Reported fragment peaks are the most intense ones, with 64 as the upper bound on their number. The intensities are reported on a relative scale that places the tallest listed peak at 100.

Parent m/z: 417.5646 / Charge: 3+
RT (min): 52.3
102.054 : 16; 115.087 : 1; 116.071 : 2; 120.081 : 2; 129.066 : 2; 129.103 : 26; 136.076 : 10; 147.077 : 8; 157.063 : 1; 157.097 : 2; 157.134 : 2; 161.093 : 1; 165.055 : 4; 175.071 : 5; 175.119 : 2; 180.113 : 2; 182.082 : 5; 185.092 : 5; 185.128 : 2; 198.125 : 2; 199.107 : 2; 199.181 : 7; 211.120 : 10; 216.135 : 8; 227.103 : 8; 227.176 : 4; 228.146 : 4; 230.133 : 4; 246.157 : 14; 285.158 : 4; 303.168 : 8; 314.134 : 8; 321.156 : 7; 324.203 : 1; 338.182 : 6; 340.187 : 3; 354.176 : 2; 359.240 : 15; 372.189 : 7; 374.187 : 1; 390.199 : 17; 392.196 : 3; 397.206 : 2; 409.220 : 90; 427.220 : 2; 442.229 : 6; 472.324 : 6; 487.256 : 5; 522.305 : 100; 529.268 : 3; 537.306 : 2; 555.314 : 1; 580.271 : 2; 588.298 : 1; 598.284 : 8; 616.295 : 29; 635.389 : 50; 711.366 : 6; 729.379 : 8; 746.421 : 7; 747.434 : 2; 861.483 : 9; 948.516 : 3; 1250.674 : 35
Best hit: SSKSPELLARY (99%)
PTMs: none | Chemical formula: C55H91N15O18 | Monoisotopic mass: 1249.6667 Da | Precursor error: +4.2 ppm | Protein: Cullin-1 (CUL1, Q13616) | Organism: Homo sapiens
Assignments:
182.082  y1
338.182  y2
409.220  y3
522.305  y4
635.389  y5
861.483  y7
948.516  y8
175.071  b2
303.168  b3
390.199  b4
487.256  b5
616.295  b6
729.379  b7
321.156  y2-NH3
392.196  y3-NH3
746.421  y6-H2O
157.063  b2-H2O
285.158  b3-H2O
372.189  b4-H2O
598.284  b6-H2O
711.366  b7-H2O
147.077  a2
588.298  a6
1250.674  p
157.097  int(SP-CO)
157.134  int(LA-CO)
185.092  int(SP)
185.128  int(LA)
198.125  int(SK-H2O)
199.107  int(PE-CO)
199.181  int(LL-CO)
216.135  int(SK)
227.103  int(PE)
227.176  int(LL)
228.146  int(AR)
314.134  int(SPE)
340.187  int(PEL)
427.220  int(SPEL)
442.229  int(KSPE)
102.054  E immonium
136.076  Y immonium

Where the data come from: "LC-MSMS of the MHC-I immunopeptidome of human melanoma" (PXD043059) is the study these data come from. The sample was sourced from Homo sapiens. Recorded for this sample: extract: MHC class I immunoprecipitated peptides. Undigested sample; no protease applied. Source instrument: orbitrap.